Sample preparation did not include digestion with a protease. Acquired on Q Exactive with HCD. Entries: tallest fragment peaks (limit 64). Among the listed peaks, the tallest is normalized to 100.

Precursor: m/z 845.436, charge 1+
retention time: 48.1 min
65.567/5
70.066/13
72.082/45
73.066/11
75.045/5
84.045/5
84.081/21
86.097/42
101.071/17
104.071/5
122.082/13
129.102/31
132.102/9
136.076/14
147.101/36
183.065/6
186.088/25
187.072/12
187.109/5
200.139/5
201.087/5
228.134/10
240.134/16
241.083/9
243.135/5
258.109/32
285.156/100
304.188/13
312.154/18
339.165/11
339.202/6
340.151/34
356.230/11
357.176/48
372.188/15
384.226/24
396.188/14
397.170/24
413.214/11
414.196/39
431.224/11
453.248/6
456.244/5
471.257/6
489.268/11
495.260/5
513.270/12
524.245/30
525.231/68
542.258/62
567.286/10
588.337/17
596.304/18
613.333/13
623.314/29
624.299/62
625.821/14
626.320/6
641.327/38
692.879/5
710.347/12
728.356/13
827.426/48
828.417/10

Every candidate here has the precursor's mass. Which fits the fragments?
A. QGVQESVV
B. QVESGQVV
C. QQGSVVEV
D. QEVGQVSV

D, which is QEVGQVSV.

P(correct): 99%
Fragment matches: 72.082 imm(V), 84.045 imm(E-H2O), 101.071 a1, 186.088 internal GQ, 187.109 y2-H2O, 200.139 internal QV-CO, 228.134 internal QV, 258.109 b2, 285.156 internal VGQ, 304.188 y3, 357.176 b3, 372.188 internal GQVS, 384.226 internal VGQV, 396.188 b4-H2O, 397.170 b4-NH3, 414.196 b4, 471.257 y5-H2O, 489.268 y5, 524.245 b5-H2O, 525.231 b5-NH3, 542.258 b5, 588.337 y6, 613.333 a6, 623.314 b6-H2O, 624.299 b6-NH3, 641.327 b6, 710.347 b7-H2O, 728.356 b7, 827.426 prec-H2O, 828.417 prec-NH3